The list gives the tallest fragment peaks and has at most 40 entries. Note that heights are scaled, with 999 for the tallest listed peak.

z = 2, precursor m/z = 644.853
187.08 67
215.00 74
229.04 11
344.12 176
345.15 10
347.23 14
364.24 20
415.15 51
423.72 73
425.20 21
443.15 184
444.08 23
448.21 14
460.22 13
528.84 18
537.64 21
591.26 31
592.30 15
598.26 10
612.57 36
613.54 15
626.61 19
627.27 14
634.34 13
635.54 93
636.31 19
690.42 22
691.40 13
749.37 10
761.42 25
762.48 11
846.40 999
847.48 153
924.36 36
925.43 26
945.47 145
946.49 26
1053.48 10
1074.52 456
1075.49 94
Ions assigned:
- 187.08: a_2
- 215.00: b_2
- 344.12: b_3
- 347.23: y_3
- 423.72: y_8++
- 425.20: b_4-H2O
- 443.15: b_4
- 444.08: b_4 M+1
- 448.21: y_4
- 537.64: y_10++
- 635.54: p-H2O++
- 846.40: y_8
- 847.48: y_8 M+1
- 924.36: b_9-H2O
- 945.47: y_9
- 946.49: y_9 M+1
- 1074.52: y_10
- 1075.49: y_10 M+1
ID: TIEVPDSVTVTK
Match confidence: 99%
Also possible: none
Modifications: none
Molecular formula: C56H97N13O21
Explained intensity: 87%
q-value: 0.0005
Precursor neutral mass: 1287.691 Da
Residues whose order the peaks leave open: T1-I2, P5-V8, V10-K12

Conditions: Protease used: trypsin. Acquisition details: instrument LTQ Orbitrap Velos, fragmentation CID. Low-resolution MS/MS; allow 0.5 m/z on fragment masses.